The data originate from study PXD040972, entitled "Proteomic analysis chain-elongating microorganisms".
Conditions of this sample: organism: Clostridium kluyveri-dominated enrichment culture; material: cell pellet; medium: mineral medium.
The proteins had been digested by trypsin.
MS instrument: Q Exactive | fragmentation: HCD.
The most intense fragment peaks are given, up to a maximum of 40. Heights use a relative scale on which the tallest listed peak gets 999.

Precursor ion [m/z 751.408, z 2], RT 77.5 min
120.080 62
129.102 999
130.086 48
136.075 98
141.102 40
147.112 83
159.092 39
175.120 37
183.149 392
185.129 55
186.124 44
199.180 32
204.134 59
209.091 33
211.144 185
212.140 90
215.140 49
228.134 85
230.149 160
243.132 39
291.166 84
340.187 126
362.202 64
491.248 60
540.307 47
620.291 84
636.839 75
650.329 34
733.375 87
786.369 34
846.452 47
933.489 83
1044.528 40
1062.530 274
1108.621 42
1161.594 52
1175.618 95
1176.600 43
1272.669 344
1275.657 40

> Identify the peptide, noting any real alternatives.
TKPIESLLEEASGK (99%)

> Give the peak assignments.
129.102 (y1-H2O), 130.086 (y1-NH3), 147.112 (y1), 183.149 (int(PI-CO)), 186.124 (y2-H2O), 204.134 (y2), 211.144 (int(PI)), 212.140 (b2-H2O), 215.140 (int(IE-CO)), 230.149 (b2), 243.132 (int(IE)), 291.166 (y3), 340.187 (int(PIE)), 362.202 (y4), 491.248 (y5), 540.307 (int(PIESL)), 620.291 (y6), 636.839 (y12²⁺), 733.375 (y7), 846.452 (y8), 933.489 (y9), 1044.528 (y10-H2O), 1062.530 (y10), 1175.618 (y11), 1272.669 (y12)

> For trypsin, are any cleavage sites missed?
It has none.